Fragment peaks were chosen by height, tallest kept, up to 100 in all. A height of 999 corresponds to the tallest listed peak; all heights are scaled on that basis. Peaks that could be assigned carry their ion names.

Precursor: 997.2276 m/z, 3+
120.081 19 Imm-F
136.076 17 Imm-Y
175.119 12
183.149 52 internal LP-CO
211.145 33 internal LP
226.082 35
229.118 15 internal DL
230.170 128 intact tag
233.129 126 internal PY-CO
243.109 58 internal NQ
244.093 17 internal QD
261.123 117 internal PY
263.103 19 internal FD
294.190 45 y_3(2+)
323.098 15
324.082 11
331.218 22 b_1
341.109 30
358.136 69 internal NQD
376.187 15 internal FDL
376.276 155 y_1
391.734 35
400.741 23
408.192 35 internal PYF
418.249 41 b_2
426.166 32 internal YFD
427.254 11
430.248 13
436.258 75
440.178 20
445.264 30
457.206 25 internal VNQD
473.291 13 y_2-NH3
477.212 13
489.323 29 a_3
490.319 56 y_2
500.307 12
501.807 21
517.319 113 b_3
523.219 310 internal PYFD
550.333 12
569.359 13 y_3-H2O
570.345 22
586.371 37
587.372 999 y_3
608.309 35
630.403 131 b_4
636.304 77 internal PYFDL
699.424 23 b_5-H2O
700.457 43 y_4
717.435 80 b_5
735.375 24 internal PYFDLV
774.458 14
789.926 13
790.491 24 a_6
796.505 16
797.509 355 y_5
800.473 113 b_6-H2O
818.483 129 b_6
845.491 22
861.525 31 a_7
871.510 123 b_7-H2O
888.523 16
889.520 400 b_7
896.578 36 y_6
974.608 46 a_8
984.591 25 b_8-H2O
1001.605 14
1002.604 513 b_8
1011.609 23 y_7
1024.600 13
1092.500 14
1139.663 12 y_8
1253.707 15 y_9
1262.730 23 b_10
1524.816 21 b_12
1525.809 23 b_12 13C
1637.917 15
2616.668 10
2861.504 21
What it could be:
1) (tmt)-TSVLSTALPYFDLVNQDVPIPNK(tmt) (0.99)
Mods: a TMT 6/10/11-plex tag on the N-terminus and a TMT 6/10/11-plex tag on K23 | Calculated mass: 2988.6578 Da | Precursor error: +1.1 ppm | Cleavages seen: 19 of 22 | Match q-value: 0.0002 | Protein's organism: Homo sapiens | Measured neutral mass: 2988.661 Da | Order taken from the database: P9-Y10, F11-D12, L13-V14

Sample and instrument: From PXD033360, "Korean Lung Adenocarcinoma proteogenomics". The sample originates from Homo sapiens. Conditions of this sample: material: lung tissue; clinical group: never-smoker lung adenocarcinoma without EGFR or ALK alteration; extract: tryptic peptides, high-pH reversed-phase fraction, global proteome; fraction: 19. Enzymatic digestion was performed using trypsin. Precursors were fragmented using HCD; instrument: Q Exactive.